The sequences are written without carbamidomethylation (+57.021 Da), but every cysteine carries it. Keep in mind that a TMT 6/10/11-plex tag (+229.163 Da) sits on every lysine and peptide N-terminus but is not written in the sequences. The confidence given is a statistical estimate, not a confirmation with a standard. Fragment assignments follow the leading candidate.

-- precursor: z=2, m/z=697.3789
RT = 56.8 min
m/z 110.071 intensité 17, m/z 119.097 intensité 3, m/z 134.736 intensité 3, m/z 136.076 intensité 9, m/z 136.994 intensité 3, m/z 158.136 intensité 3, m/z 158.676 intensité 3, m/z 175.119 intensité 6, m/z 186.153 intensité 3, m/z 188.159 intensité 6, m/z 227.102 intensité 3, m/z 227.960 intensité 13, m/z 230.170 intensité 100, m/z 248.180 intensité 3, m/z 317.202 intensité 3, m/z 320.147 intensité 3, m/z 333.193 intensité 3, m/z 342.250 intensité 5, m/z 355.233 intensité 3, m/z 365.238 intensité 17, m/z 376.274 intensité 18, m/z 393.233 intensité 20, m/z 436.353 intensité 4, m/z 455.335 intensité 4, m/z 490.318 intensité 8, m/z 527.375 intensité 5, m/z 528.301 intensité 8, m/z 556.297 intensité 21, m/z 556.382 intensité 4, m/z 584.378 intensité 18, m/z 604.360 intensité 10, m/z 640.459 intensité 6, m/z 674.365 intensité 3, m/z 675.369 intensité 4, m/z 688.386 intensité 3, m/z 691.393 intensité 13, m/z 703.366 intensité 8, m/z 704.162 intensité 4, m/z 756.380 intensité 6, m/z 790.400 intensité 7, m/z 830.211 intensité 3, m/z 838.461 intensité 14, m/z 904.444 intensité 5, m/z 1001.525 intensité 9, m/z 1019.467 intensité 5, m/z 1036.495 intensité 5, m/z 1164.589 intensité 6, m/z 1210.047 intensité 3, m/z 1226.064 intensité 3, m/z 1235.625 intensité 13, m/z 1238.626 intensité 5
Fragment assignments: 376.274 [y(1) +K] | 490.318 [y(2) +N] | 604.360 [y(3) +N] | 691.393 [y(4) +S] | 838.461 [y(5) +F] | 1001.525 [y(6) +Y] | 393.233 [b(1) +Y] | 556.297 [b(2) +Y] | 703.366 [b(3) +F] | 790.400 [b(4) +S] | 904.444 [b(5) +N] | 674.365 [y(4)-NH3] | 365.238 [a(1)] | 528.301 [a(2)] | 675.369 [a(3)] | 136.076 [imm Y] | 230.170 [whole tag]
Candidate peptides:
* YYFSNNK, confident, 99%
Molecular formula: C60[13C]8H98N12[15N]2O17
Theoretical neutral mass: 1392.7443 Da
Mass error: -0.8 ppm
Cleavages seen: 6 of 6
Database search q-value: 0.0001
Neutral mass: 1392.743 Da
Order not shown by the fragments: none

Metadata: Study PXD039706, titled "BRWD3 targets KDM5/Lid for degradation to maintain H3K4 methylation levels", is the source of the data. Organism of origin: Drosophila melanogaster. Sample conditions: material: embryos; time: 18-24 h after egg laying; extract: anti-HA immunoprecipitation; mixed conditions: BRWD3-HA IP and Oregon-R control IP, 3 replicates each. The proteins were cleaved with trypsin. Spectra were recorded on Orbitrap Fusion using HCD fragmentation.